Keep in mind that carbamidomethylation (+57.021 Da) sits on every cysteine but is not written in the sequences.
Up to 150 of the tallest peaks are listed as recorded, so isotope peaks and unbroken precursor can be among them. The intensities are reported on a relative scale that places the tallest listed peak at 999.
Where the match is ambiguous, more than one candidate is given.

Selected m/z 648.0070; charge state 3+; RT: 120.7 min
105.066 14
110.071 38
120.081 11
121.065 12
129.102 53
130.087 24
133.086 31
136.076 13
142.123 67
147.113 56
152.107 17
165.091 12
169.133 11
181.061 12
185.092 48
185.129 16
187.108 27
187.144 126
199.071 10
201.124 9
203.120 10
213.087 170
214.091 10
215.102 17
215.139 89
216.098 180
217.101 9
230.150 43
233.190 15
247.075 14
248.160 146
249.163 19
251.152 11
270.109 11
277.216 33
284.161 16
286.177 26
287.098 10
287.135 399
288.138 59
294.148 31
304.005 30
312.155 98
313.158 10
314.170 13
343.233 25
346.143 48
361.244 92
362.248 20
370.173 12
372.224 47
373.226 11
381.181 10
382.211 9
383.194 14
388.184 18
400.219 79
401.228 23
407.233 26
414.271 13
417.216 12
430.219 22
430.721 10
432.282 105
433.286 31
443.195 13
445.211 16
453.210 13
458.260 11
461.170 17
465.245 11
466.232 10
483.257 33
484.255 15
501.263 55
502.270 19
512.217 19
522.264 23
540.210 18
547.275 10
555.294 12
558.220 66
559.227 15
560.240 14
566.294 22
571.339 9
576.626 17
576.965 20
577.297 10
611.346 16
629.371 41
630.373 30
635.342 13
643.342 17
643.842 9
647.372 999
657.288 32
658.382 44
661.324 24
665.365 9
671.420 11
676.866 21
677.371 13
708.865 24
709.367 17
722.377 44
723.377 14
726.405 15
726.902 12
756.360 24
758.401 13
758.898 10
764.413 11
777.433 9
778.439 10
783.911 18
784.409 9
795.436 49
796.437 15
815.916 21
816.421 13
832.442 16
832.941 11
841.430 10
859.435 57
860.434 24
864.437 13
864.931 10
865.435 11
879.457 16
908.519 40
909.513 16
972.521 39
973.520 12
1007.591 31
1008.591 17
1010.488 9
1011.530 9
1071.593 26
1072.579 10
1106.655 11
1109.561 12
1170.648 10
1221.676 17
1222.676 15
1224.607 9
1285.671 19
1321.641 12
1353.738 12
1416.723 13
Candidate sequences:
1. ITPDVMDVVLHSIDLM[Oxidation]K - 99%
Modifications: oxidation on M16
Molecular formula: C85H144N20O27S2
Monoisotopic mass: 1940.9951 Da
Mass error: +2.1 ppm
Source protein: histidine kinase (cheA, A0AAI8QHY6)
Location: 82-98
Protein's organism: Helicobacter cinaedi
Observed mass: 1940.999 Da
Order not shown by the fragments: I1-T2
Fragment annotation: 110.07 Imm-H, 129.10 y1-H2O, 130.09 y1-NH3, 147.11 y1, 187.14 a2, 215.14 b2, 230.15 y2-CH4SO, 294.15 y2, 312.16 internal-PDV, 313.16 internal-PDV isotope, 314.17 internal-DVV, 343.23 y3-CH4SO, 346.14 internal-DVM, 407.23 y3, 430.22 y7^2+, 430.72 y7^2+ isotope, 443.20 internal-PDVM, 445.21 internal-VMDV, 453.21 internal-HSID, 458.26 y4-CH4SO, 461.17 internal-DVMD, 522.26 y4, 558.22 internal-PDVMD, 559.23 internal-PDVMD isotope, 576.63 y15^3+, 576.97 y15^3+ isotope, 577.30 y15^3+ 2nd isotope, 611.35 y11-CH4SO^2+, 635.34 y5, 643.34 y11^2+, 643.84 y11^2+ isotope, 657.29 internal-PDVMDV, 658.38 y6-CH4SO, 676.87 y12-CH4SO^2+, 677.37 y12-CH4SO^2+ isotope, 708.87 y12^2+, 709.37 y12^2+ isotope, 722.38 y6, 723.38 y6 isotope, 726.41 y13-CH4SO^2+, 726.90 y13-CH4SO^2+ isotope, 758.40 y13^2+, 758.90 y13^2+ isotope, 783.91 y14-CH4SO^2+, 784.41 y14-CH4SO^2+ isotope, 795.44 y7-CH4SO, 796.44 y7-CH4SO isotope, 815.92 y14^2+, 816.42 y14^2+ isotope, 832.44 y15-CH4SO^2+, 832.94 y15-CH4SO^2+ isotope, 841.43 y7-H2O, 859.44 y7, 860.43 y7 isotope, 864.44 y15^2+, 864.93 y15^2+ isotope, 865.44 y15^2+ 2nd isotope, 908.52 y8-CH4SO, 972.52 y8, 973.52 y8 isotope, 1007.59 y9-CH4SO, 1008.59 y9-CH4SO isotope, 1071.59 y9, 1106.66 y10-CH4SO, 1170.65 y10, 1285.67 y11, 1416.72 y12

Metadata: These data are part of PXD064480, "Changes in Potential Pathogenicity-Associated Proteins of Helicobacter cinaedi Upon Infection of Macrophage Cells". The sample was sourced from Helicobacter cinaedi CCUG 18818 = ATCC BAA-847. Digested with trypsin. For these measurements the instrument was Q Exactive HF.